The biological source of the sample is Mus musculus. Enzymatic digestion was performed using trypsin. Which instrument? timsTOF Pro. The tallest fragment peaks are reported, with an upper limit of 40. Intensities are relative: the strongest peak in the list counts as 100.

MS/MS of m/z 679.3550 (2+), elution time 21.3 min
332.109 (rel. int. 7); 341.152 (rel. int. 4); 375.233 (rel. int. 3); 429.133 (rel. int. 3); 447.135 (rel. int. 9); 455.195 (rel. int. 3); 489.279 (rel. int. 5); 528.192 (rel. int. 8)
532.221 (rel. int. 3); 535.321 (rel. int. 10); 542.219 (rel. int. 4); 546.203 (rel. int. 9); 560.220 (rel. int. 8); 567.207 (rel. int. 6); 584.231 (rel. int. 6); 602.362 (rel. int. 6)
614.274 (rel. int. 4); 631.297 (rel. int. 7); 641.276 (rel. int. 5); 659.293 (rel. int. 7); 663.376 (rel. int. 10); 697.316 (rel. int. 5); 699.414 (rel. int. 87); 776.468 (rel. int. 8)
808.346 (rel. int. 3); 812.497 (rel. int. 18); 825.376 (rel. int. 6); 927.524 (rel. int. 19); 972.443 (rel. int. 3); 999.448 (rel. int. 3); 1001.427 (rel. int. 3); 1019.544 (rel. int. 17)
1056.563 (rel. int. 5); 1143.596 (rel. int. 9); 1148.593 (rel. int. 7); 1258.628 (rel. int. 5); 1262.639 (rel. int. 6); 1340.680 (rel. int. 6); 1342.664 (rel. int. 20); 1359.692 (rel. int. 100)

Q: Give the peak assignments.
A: 375.23 is y3 | 489.28 is y4 | 602.36 is y5 | 699.41 is y6 | 812.50 is y7 | 927.52 is y8 | 1056.56 is y9 | 1143.60 is y10 | 1258.63 is y11 | 546.20 is b5 | 659.29 is b6 | 528.19 is b5-H2O | 641.28 is b6-H2O | 332.11 is int DSE | 447.14 is int DSED

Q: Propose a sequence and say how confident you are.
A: VDSEDLPLNISR
Reliability: highly likely, 85%
Could also be: VDSEDIPLNLSR [less likely, 10%]
Leucine and isoleucine cannot be told apart here.

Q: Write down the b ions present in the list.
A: b5 and b6.